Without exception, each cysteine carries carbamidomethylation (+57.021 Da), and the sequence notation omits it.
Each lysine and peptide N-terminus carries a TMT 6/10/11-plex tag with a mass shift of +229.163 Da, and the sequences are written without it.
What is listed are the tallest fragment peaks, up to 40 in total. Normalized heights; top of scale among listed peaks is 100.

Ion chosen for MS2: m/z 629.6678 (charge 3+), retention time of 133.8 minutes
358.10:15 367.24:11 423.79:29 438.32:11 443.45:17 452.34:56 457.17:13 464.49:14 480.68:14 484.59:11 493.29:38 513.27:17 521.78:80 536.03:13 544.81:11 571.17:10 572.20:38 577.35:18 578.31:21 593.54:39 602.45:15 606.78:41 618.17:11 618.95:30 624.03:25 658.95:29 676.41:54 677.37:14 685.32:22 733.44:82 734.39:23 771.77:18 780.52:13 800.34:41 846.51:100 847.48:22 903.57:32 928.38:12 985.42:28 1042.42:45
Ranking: {"FSLVGIGGQDLNE(-18.01)GNR": 0.50, "FSLVGIGGQD(-18.01)LNEGNR": 0.30, "another sequence or form": 0.20}
The peaks do not settle the modification site.
Annotation (top candidate): {"457.17": "y4", "464.49": "y8 2+", "480.68": "b8 2+", "536.03": "b9-H2O 2+", "544.81": "b9 2+", "571.17": "y5", "577.35": "b3", "593.54": "b10-H2O 2+", "602.45": "b10 2+", "606.78": "y12 2+", "624.03": "prec-H2O 3+", "658.95": "b11 2+", "676.41": "b4", "677.37": "b4 isotope", "733.44": "b5", "734.39": "b5 isotope", "800.34": "b14 2+", "846.51": "b6", "847.48": "b6 isotope", "903.57": "b7"}

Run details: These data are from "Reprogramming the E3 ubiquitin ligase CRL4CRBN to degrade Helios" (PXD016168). The sample is from Homo sapiens. The sample: run type: fraction series; strain: Jurkat; material: cells; health: T-cell acute lymphoblastic leukemia cell line; time: 4 hours; tmt channels: vehicle (DMSO) x3, ALV1 1 µM, ALV2 1 µM; fraction: 2. Cleaved with trypsin. Mass spectrometer: Orbitrap Fusion Lumos. Fragmentation method: CID. Fragment m/z values are accurate only to about 0.5.